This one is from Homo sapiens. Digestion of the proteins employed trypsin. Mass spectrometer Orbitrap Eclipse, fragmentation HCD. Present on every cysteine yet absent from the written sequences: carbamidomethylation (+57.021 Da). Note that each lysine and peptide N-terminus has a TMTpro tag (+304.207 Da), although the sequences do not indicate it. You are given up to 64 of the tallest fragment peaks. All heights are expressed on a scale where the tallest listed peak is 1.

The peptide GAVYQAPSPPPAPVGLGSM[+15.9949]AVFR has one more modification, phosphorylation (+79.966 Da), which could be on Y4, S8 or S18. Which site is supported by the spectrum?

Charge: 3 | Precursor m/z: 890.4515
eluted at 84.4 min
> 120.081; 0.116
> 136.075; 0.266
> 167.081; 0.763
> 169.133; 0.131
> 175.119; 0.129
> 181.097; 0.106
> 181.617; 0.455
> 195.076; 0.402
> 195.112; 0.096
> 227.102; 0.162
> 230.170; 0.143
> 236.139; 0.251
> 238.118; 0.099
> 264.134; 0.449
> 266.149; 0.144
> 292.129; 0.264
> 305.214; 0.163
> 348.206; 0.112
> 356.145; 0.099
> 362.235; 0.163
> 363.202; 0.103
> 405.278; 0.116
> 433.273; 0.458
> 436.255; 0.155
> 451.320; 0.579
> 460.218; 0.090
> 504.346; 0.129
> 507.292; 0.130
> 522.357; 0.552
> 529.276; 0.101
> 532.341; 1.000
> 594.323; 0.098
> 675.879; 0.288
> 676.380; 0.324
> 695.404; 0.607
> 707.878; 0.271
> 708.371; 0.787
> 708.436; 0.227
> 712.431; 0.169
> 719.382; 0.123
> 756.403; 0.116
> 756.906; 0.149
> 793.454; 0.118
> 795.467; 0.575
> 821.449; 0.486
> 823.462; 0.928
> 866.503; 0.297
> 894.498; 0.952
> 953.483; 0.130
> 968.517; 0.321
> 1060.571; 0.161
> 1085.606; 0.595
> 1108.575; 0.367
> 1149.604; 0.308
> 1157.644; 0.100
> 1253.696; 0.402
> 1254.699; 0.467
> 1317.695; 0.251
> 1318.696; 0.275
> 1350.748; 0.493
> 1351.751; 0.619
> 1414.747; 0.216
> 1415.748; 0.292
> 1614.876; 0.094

ion(s): b4 at 695.404, b5 at 823.462 and b6 at 894.498 | fits: S8 | does not fit: Y4. ion(s): y14++ at 707.878, y11 at 1149.604 and y13 at 1317.695 | fits: S8 | does not fit: S18. The modified residue is S8: GAVYQAPS[+79.9663]PPPAPVGLGSM[+15.9949]AVFR.

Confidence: 0.99
Annotation:
120.081	imm(F)
136.075	imm(Y)
175.119	y1
266.149	internal PPA
305.214	whole tag
362.235	b1
363.202	internal PPPA
405.278	a2
433.273	b2
460.218	internal YQAP
504.346	a3
532.341	b3
675.879	y14-CH4SO++
676.380	y14-CH4SO++ iso1
695.404	b4
707.878	y14++
719.382	y7-CH4SO
756.403	y15++
756.906	y15++ iso1
795.467	a5
823.462	b5
866.503	a6
894.498	b6
953.483	y9
1060.571	b8-H3PO4
1085.606	y11-CH4SO
1149.604	y11
1253.696	y13-CH4SO
1254.699	y13-CH4SO iso1
1317.695	y13
1318.696	y13 iso1
1350.748	y14-CH4SO
1351.751	y14-CH4SO iso1
1414.747	y14
1415.748	y14 iso1